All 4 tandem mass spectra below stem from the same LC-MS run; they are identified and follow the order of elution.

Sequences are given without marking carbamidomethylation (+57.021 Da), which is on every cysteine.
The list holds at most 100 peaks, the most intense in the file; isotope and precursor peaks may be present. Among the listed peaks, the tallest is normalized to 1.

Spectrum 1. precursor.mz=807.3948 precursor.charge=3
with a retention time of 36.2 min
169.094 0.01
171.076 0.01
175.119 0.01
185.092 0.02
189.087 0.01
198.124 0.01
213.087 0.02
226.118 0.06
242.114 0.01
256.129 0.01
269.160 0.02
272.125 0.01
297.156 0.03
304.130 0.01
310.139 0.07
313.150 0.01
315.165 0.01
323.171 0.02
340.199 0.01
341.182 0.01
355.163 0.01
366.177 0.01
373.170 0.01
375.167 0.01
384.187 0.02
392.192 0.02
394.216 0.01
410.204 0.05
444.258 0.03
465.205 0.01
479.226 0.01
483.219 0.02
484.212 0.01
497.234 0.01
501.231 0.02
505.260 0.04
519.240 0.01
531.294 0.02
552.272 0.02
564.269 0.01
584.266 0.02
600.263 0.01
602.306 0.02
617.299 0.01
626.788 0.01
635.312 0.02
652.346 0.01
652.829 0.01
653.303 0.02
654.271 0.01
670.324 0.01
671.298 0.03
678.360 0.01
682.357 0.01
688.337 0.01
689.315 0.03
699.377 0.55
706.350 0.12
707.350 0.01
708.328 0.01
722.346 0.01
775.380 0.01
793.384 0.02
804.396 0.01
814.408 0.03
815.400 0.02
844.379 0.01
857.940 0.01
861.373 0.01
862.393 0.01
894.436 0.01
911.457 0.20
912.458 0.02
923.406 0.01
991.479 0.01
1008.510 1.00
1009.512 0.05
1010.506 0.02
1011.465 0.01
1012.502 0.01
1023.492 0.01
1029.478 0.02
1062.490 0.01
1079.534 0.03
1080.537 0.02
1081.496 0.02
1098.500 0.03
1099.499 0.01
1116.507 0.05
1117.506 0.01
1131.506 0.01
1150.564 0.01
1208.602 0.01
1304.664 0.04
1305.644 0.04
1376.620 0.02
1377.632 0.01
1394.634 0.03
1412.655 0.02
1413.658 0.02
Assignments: 175.119 (y1), 444.258 (y4), 531.294 (y5), 699.377 (y7), 814.408 (y8), 911.457 (y9), 1008.510 (y10), 1079.534 (y11), 1150.564 (y12), 1304.664 (y14), 652.829 (y14^2), 189.087 (b2), 519.240 (b6), 1029.478 (b12), 1116.507 (b13), 1412.655 (b17), 682.357 (y7-NH3), 341.182 (y7-H2O^2), 894.436 (y9-NH3), 991.479 (y10-NH3), 171.076 (b2-H2O), 272.125 (b3-H2O), 373.170 (b4-H2O), 501.231 (b6-H2O), 689.315 (b8-H2O), 1011.465 (b12-H2O), 1098.500 (b13-H2O), 1394.634 (b17-H2O), 185.092 (int. SP), 213.087 (int. PD), 226.118 (int. GPA), 242.114 (int. SPG), 256.129 (int. PAS), 297.156 (int. PGAA), 310.139 (int. PPD), 313.150 (int. GPAS), 323.171 (int. PGPA), 410.204 (int. PGPAS), 912.458 (y9 isotope), 1009.512 (y10 isotope), 1080.537 (y11 isotope), 1099.499 (b13-H2O isotope), 1117.506 (b13 isotope), 1413.658 (b17 isotope)
Peptide: TSTTGATSPGPASPGAAPPDPASPTAR [90%]
Mods: none
Precursor mass error: +0.4 ppm
Bonds covered: 13 of 26
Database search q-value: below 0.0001
Source protein: Methyltransferase (SMACR_02092, A0A8S8ZKD6)
Residues the ladder does not order: T1-S2, T3-A6, T7-A12, P14-G15, P21-A22, P24-A26

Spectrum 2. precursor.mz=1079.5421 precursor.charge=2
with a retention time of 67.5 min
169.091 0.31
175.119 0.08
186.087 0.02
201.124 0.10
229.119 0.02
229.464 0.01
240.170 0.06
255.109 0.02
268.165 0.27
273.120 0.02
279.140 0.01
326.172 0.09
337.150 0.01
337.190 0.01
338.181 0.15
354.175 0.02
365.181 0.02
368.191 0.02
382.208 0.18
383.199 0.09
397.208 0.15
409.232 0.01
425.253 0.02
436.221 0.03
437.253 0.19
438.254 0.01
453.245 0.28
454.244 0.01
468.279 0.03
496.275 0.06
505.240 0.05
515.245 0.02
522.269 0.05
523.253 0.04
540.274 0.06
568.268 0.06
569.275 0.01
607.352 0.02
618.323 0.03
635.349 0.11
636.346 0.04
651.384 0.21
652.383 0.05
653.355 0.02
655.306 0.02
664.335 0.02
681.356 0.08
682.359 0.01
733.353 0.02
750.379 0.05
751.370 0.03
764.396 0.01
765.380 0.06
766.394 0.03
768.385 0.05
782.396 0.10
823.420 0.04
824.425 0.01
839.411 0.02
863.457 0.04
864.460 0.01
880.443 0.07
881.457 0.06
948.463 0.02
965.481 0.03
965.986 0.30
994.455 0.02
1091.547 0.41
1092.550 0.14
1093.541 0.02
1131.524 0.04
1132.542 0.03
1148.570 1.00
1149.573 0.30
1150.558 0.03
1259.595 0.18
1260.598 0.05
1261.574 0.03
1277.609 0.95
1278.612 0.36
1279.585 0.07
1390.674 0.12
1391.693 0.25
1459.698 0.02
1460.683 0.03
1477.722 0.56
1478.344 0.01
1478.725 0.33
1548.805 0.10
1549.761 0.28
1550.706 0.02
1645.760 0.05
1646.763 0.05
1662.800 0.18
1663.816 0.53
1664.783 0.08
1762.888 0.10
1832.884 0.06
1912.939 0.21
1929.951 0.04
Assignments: 175.119 (y1), 338.181 (y2), 437.253 (y3), 651.384 (y5), 766.394 (y6), 823.420 (y7), 880.443 (y8), 1091.547 (y10), 1148.570 (y11), 1277.609 (y12), 1390.674 (y13), 1477.722 (y14), 1662.800 (y16), 1832.884 (y18), 1929.951 (y19), 965.481 (y19^2), 229.119 (b2), 326.172 (b3), 397.208 (b4), 496.275 (b5), 681.356 (b7), 768.385 (b8), 881.457 (b9), 1131.524 (y11-NH3), 1259.595 (y12-H2O), 1459.698 (y14-H2O), 1460.683 (y14-NH3), 1645.760 (y16-NH3), 1912.939 (y19-NH3), 664.335 (b7-NH3), 750.379 (b8-H2O), 751.370 (b8-NH3), 863.457 (b9-H2O), 201.124 (a2), 468.279 (a5), 653.355 (a7), 186.087 (int. NA), 255.109 (int. NAS-H2O), 268.165 (int. PAV), 273.120 (int. NAS), 382.208 (int. PAVN), 453.245 (int. PAVNA), 540.274 (int. PAVNAS), 438.254 (y3 isotope), 454.244 (int. PAVNA isotope), 652.383 (y5 isotope), 682.359 (b7 isotope), 824.425 (y7 isotope), 864.460 (b9-H2O isotope), 1092.550 (y10 isotope), 1149.573 (y11 isotope), 1260.598 (y12-H2O isotope), 1278.612 (y12 isotope), 1478.725 (y14 isotope), 1646.763 (y16-NH3 isotope)
Peptide: DIPAVNASIEGPNGGDTIVYR [99%]
Mods: none
Precursor mass error: -0.3 ppm
Bonds covered: 16 of 20
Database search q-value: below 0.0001
Source protein: dihydrolipoyllysine-residue succinyltransferase (SMACR_08326, A0A8S8ZL88)
Residues the ladder does not order: D1-I2, N6-A7, P12-N13, T17-I18

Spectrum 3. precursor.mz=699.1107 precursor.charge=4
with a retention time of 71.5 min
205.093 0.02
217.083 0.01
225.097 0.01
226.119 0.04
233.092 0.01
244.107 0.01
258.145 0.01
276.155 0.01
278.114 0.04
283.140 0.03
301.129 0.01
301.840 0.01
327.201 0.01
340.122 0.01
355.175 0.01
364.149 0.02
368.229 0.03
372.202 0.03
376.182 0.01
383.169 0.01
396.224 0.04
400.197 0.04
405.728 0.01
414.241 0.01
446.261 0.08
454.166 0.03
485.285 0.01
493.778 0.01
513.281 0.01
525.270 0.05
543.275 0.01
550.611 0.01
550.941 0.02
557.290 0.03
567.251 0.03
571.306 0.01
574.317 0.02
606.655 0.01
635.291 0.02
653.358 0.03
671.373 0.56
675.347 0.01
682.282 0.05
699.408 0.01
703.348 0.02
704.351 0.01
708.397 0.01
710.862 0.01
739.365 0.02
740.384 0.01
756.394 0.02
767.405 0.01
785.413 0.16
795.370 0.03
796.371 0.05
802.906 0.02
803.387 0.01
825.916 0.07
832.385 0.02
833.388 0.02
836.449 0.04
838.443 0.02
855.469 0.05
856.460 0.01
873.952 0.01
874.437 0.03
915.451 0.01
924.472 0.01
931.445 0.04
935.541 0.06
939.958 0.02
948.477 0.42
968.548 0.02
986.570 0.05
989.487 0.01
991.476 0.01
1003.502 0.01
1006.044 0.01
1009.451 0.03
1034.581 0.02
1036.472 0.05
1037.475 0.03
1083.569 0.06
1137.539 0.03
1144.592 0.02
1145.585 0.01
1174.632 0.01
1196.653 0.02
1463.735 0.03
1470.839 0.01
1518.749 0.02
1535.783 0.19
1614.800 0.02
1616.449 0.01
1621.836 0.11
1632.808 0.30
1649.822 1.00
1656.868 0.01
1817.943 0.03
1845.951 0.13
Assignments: 276.155 (y2), 446.261 (y4), 574.317 (y5), 671.373 (y6), 785.413 (y7), 948.477 (y8), 1144.592 (y10), 244.107 (b2), 301.129 (b3), 400.197 (b4), 513.281 (b5), 756.394 (b7), 855.469 (b8), 968.548 (b9), 1083.569 (b10), 1196.653 (b11), 1535.783 (b14), 1649.822 (b15), 550.611 (b15^3), 873.952 (b16^2), 1845.951 (b17), 258.145 (y2-H2O), 557.290 (y5-NH3), 653.358 (y6-H2O), 767.405 (y7-H2O), 931.445 (y8-NH3), 739.365 (b7-NH3), 838.443 (b8-NH3), 1518.749 (b14-NH3), 1632.808 (b15-NH3), 372.202 (a4), 485.285 (a5), 1621.836 (a15), 1817.943 (a17), 225.097 (int. SH), 226.119 (int. PQ), 278.114 (int. YN), 283.140 (int. PQG), 327.201 (int. GGVI), 340.122 (int. SHD), 396.224 (int. PQGL), 454.166 (int. SHDN), 550.941 (b15^3 isotope)
Peptide: WGGVIKDVIDISHDNPVYNPQGLEK [99%]
Mods: none
Precursor mass error: +0.1 ppm
Bonds covered: 18 of 24
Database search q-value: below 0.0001
Source protein: Tyrosine specific protein phosphatases domain-containing protein (SMACR_01950, A0A8S8ZKK4)
Residues the ladder does not order: W1-G2, K6-D7, S12-D14, G22-L23, E24-K25

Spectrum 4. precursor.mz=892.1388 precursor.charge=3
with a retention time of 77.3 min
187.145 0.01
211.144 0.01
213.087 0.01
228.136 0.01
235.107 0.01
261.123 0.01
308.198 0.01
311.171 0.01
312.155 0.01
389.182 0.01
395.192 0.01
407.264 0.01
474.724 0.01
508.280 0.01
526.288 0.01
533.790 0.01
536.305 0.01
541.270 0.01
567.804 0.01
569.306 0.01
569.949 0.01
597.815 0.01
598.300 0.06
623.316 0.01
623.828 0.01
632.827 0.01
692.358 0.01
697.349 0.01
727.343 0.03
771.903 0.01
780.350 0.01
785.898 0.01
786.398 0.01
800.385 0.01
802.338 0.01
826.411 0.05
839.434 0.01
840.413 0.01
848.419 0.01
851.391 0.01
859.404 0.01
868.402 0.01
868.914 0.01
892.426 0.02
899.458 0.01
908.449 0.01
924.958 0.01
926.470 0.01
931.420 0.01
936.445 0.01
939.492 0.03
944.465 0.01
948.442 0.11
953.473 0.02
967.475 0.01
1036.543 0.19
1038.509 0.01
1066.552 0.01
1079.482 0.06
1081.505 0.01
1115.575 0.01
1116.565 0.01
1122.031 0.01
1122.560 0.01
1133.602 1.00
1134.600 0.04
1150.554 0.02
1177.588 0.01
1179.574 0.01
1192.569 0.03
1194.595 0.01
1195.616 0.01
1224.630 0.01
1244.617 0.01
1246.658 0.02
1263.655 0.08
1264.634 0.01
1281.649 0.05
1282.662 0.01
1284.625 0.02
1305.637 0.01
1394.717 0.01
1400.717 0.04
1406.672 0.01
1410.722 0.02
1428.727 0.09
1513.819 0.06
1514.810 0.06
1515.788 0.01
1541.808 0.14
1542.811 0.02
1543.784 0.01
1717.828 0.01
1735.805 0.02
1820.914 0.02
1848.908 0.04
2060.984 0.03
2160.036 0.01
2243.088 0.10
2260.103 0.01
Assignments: 598.300 (y4), 727.343 (y5), 826.411 (y6), 939.492 (y7), 1036.543 (y8), 1133.602 (y9), 1195.616 (y21^2), 228.136 (b2), 953.473 (b9), 1066.552 (b10), 533.790 (b10^2), 597.815 (b12^2), 1281.649 (b13), 1428.727 (b14), 1541.808 (b15), 1115.575 (y9-H2O), 1116.565 (y9-NH3), 936.445 (b9-NH3), 1177.588 (b12-NH3), 1263.655 (b13-H2O), 1264.634 (b13-NH3), 632.827 (b13-NH3^2), 1410.722 (b14-H2O), 1513.819 (a15), 211.144 (int. IP), 235.107 (int. SF), 261.123 (int. PY), 308.198 (int. IPP), 407.264 (int. PPLV), 536.305 (int. PPLVE), 1134.600 (y9 isotope), 1282.662 (b13 isotope), 1514.810 (a15 isotope), 1542.811 (b15 isotope)
Peptide: INGATNRPELGASFIPPLVEPYYR [90%]
Mods: none
Precursor mass error: +1.2 ppm
Bonds covered: 13 of 23
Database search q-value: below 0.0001
Source protein: Nuclear protein localization protein 4 (SMACR_04337, A0A8S9A514)
Residues the ladder does not order: I1-N2, A4-E9, G11-A12, P21-R24

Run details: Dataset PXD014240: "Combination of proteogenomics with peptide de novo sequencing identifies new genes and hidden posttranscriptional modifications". Species of origin: Sordaria macrospora. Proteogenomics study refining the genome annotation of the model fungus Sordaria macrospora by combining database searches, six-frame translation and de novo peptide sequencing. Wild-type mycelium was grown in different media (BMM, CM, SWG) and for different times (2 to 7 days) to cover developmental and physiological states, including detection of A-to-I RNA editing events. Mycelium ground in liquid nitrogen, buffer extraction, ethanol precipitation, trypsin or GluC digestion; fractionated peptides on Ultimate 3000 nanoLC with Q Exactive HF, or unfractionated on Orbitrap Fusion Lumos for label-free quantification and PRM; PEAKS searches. Sample conditions: strain: R19027 (wild type); genotype: wild type; genome: PRJNA391581; material: mycelium; time: 7 days; medium: BMM liquid medium; method: trypsin digestion, pH 8. Protease for the digest: trypsin.